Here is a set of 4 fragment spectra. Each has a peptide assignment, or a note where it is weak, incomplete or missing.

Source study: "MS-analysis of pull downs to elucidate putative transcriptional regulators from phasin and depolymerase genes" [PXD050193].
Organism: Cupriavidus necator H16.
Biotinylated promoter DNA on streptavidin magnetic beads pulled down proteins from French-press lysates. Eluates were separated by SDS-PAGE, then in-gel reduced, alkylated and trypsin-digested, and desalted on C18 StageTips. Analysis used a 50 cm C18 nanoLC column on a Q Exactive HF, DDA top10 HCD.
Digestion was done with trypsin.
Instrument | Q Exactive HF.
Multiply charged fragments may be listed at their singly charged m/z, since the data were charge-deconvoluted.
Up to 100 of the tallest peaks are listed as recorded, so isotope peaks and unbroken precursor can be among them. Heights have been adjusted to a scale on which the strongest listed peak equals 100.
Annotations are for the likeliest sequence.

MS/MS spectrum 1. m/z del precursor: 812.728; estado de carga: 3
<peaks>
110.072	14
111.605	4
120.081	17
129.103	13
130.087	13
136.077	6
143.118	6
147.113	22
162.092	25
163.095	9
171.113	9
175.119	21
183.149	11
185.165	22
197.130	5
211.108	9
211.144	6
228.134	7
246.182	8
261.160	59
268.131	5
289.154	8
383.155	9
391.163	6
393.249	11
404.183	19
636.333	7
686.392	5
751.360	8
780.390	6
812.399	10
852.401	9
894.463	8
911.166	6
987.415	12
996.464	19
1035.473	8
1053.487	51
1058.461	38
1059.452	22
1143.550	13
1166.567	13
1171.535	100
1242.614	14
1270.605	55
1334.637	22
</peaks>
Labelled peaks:
mz,ion
120.081,Imm-F
129.103,y1-H2O
130.087,y1-NH3
143.118,int LG-CO
147.113,y1
171.113,int LG
197.130,y3(2+)
211.108,b2
228.134,int LGG
246.182,y2
268.131,b3
383.155,b4
391.163,int NEF
393.249,y3
636.333,y5
751.360,y6
852.401,y7
987.415,b9
996.464,y9
1035.473,y10-H2O
1053.487,y10
1058.461,b10
1166.567,y11
1171.535,b11
1242.614,a12
1270.605,b12
Peptide: LN(-nh3)GDFADRDAIVLGGSTDNEFVK
Estimated probability: 60%
Next best: anything else (prob. 40%)
Measured neutral mass: 2435.162 Da

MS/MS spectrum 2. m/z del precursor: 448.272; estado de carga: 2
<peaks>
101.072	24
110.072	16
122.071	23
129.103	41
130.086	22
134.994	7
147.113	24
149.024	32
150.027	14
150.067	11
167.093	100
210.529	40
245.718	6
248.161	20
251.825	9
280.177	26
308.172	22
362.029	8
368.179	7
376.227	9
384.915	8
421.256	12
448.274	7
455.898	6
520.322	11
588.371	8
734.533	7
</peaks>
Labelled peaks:
mz,ion
101.072,Imm-Q
110.072,Imm-H
129.103,y1-H2O
130.086,y1-NH3
147.113,y1
167.093,a1
248.161,y2
280.177,a2
308.172,b2
421.256,b3
448.274,parent(2+)
520.322,b4
588.371,y5
Peptide: (cam)-HLIVQTK
Estimated probability: 60%
Next best: H(cam)LIVQTK (prob. 15%); anything else (prob. 25%)
Localization is not certain.
Measured neutral mass: 894.529 Da

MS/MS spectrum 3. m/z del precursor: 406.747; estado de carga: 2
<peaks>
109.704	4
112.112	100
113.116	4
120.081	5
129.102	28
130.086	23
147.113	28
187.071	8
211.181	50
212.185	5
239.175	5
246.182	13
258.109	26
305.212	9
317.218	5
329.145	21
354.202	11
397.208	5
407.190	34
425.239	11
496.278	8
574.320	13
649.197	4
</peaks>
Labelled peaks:
mz,ion
129.102,y1-H2O
130.086,y1-NH3
147.113,y1
187.071,int DA
211.181,a2
212.185,a2 M+1
239.175,b2
246.182,y2
258.109,int DAA
317.218,y3
329.145,int DAAA
354.202,b3
425.239,b4
496.278,b5
574.320,y6
Peptide: (+26)-VLDAAAVK
Estimated probability: 90%
Next best: none in contention
Share of listed intensity explained: 61%; Backbone bonds with an ion: 6 of 7; Measured neutral mass: 811.479 Da

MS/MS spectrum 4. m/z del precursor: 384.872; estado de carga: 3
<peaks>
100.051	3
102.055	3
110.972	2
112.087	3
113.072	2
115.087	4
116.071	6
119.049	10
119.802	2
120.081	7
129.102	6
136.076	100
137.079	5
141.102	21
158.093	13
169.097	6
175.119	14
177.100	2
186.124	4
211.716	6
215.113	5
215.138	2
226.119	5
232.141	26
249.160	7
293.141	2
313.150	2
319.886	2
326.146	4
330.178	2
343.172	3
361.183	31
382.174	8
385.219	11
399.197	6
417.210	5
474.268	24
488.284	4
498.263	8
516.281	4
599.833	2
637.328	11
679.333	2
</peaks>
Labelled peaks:
mz,ion
102.055,Imm-E
112.087,Imm-R-NH3
113.072,b2-H2O(2+)
136.076,Imm-Y
137.079,Imm-Y M+1
158.093,y1-NH3
175.119,y1
186.124,b1
215.113,y2-NH3
226.119,b2-NH3
232.141,y2
313.150,b3-NH3
330.178,b3
343.172,y3-H2O
361.183,y3
399.197,b4-H2O
417.210,b4
474.268,y4
488.284,a5
498.263,b5-H2O
516.281,b5
637.328,y5
Peptide: (cam)-KGSSVYIEGR
Estimated probability: 70%
Next best: anything else (prob. 30%)
Measured neutral mass: 1151.594 Da